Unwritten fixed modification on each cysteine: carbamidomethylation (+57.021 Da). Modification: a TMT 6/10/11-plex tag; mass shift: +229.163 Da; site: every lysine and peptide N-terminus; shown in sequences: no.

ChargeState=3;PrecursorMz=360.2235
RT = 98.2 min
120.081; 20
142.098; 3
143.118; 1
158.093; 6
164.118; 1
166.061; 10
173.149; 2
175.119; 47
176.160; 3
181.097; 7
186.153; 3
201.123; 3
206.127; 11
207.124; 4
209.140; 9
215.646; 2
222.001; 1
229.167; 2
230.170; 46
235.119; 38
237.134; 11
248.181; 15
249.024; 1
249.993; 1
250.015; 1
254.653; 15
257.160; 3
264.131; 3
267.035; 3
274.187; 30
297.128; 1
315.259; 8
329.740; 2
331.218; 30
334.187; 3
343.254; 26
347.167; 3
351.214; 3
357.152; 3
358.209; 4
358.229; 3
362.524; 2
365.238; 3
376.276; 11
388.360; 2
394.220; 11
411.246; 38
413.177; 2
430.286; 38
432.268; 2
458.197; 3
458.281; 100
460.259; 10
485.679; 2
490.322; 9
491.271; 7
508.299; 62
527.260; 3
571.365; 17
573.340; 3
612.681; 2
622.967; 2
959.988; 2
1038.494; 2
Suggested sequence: EVIPHVR
ID confidence: good, 95%
Modifications: only the fixed ones | Formula: C46[13C]4H84N13[15N]O12 | Precursor mass error: -1.0 ppm | Explained intensity: 73% | Bond coverage: 5 of 6 | Source protein: Class A basic helix-loop-helix protein 15 (BHLHA15, Q7RTS1) | Precursor neutral mass: 1077.649 Da | Order not fixed by the main ion series: E1-V2
Peak assignments:
175.119 → y1 +R
274.187 → y2 +V
411.246 → y3 +H
206.127 → y3++
508.299 → y4 +P
254.653 → y4++
458.281 → b2 +EV
571.365 → b3 +I
158.093 → y1-NH3
257.160 → y2-NH3
394.220 → y3-NH3
491.271 → y4-NH3
331.218 → a1
430.286 → a2
207.124 → PH-CO internal
209.140 → HV-CO internal
235.119 → PH internal
237.134 → HV internal
334.187 → PHV internal
230.170 → intact tag

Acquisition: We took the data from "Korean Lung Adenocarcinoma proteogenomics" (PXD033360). Sample from Homo sapiens. Sample conditions: material: lung tissue; clinical group: never-smoker lung adenocarcinoma without EGFR or ALK alteration; extract: tryptic peptides, high-pH reversed-phase fraction, global proteome; fraction: 13. Peptides were generated by digestion with trypsin. MS2 spectra: HCD, acquired on Q Exactive.